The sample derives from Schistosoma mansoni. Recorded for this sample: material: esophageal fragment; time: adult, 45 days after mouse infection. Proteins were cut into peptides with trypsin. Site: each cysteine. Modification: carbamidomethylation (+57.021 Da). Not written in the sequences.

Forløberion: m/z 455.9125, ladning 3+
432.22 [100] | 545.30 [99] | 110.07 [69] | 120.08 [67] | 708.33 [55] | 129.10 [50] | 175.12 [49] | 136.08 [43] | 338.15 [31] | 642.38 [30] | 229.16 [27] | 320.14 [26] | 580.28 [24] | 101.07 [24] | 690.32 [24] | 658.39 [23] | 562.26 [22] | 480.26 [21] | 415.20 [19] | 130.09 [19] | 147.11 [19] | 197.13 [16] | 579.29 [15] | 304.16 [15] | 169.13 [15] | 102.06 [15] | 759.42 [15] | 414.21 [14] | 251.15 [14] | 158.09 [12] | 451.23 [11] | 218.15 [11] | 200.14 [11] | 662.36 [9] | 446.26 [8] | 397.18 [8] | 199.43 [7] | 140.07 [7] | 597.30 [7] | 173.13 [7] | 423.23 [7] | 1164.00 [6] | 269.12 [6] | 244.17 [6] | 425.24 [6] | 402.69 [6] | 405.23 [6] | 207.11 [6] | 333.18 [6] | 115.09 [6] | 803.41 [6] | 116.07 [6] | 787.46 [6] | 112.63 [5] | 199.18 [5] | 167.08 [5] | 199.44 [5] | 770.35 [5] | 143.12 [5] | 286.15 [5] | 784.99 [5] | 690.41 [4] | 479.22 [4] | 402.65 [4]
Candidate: EAHIEQLLQER
Estimated confidence: 90%
Modified residues: none | Elemental formula: C58H96N18O20 | Mass error: +7.9 ppm | Explained intensity: 56% | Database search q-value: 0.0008 | Precursor neutral mass: 1364.716 Da | Order not fixed by the main ion series: E1-H3
Fragment assignments: y3 432.22 | y4 545.30 | imm(H) 110.07 | b6 708.33 | y1 175.12 | b3 338.15 | b3-H2O 320.14 | b5 580.28 | imm(Q) 101.07 | b6-H2O 690.32 | y5 658.39 | b5-H2O 562.26 | y3-NH3 415.20 | y2 304.16 | a1 102.06 | y3-H2O 414.21 | internal HI 251.15 | y1-NH3 158.09 | b4 451.23 | a4 423.23 | b7-H2O 803.41 | y2-H2O 286.15